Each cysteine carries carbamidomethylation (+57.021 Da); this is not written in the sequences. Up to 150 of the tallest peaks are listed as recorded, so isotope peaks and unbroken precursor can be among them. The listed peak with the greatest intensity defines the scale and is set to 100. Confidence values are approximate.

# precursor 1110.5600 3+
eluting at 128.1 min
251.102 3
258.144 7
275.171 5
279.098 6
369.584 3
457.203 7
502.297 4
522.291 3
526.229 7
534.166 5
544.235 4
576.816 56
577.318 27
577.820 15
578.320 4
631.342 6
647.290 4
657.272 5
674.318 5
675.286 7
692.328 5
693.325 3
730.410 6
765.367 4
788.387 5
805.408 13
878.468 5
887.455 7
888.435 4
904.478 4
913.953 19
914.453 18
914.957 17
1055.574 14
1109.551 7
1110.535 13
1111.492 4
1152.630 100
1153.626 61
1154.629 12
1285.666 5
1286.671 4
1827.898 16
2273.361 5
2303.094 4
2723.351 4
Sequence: DYVNSLLVQGGVGSLPGTSNSMPPLDVENIQK isolated at M+1, 75% / DYVNSLLVQ[Deamidated]GGVGSLPGTSNSMPPLDVENIQK, 10%
A deamidated peptide is hard to tell from a heavier isotope of the unmodified one.
Protein match: Lamina-associated polypeptide 2, isoform alpha (TMPO, P42166)
Fragment annotation for the first candidate:
251.102  a2
258.144  y2-17
275.171  y2
279.098  b2
457.203  int. PGTSN
502.297  y4
522.291  int. PPLDV
544.235  int. PGTSNS
576.816  y10(2+)
577.318  y10(2+)+i
577.820  y10(2+)+2i
578.320  y10(2+)+3i
631.342  y5
674.318  b6-18
692.328  b6
730.410  y6
788.387  b7-17
805.408  b7
887.455  b8-17
904.478  b8
913.953  y17(2+)
914.453  y17(2+)+i
914.957  y17(2+)+2i
1055.574  y9
1152.630  y10
1153.626  y10+i
1154.629  y10+2i
1827.898  b19-17

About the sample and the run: Sample from Homo sapiens. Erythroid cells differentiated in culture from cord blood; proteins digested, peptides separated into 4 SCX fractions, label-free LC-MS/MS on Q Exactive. Cleavage enzyme: trypsin. The data were collected using HCD fragmentation.